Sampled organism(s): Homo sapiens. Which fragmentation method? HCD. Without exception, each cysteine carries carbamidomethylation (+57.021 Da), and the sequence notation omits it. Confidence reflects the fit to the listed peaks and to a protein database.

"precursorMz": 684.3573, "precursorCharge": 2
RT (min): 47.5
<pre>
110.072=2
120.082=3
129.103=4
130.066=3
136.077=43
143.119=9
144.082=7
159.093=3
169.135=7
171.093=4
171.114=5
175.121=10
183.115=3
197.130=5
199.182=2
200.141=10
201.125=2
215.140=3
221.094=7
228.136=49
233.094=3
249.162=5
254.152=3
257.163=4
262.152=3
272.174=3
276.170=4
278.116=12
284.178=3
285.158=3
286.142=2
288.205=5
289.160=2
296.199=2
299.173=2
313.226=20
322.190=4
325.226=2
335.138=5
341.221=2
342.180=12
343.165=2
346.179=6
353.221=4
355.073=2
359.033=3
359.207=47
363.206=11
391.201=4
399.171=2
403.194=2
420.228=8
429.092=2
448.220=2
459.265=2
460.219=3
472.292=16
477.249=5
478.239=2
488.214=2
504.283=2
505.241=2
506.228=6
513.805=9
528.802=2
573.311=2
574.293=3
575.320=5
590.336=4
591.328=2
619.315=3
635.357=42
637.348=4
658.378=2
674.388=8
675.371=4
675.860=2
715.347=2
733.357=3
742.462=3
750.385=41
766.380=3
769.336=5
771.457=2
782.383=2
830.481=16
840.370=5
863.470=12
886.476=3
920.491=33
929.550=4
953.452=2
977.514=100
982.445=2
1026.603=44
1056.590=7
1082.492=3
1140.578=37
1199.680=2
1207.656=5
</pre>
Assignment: GGIYGGLDYLPSR
Match confidence: 0.99
Mods: none
Molecular formula: C62H94N16O19
Mass error: +8.7 ppm
Intensity explained: 63%
From protein: Probable N-acetyltransferase 16 (NAT16, Q8N8M0)
Protein positions: 71-83
Observed mass: 1366.700 Da
Order taken from the database: G1-I3
Assigned peaks: 175.121 (y1), 262.152 (y2), 359.207 (y3), 472.292 (y4), 635.357 (y5), 750.385 (y6), 863.470 (y7), 920.491 (y8), 977.514 (y9), 1140.578 (y10), 228.136 (b3), 391.201 (b4), 448.220 (b5), 505.241 (b6), 733.357 (b8), 342.180 (y3-17), 715.347 (b8-18), 200.141 (a3), 363.206 (a4), 420.228 (a5), 477.249 (a6), 143.119 (int GI-28), 171.114 (int GI), 221.094 (int YG), 278.116 (int YGG), 286.142 (int GLD), 343.165 (int GGLD), 136.077 (immonium Y)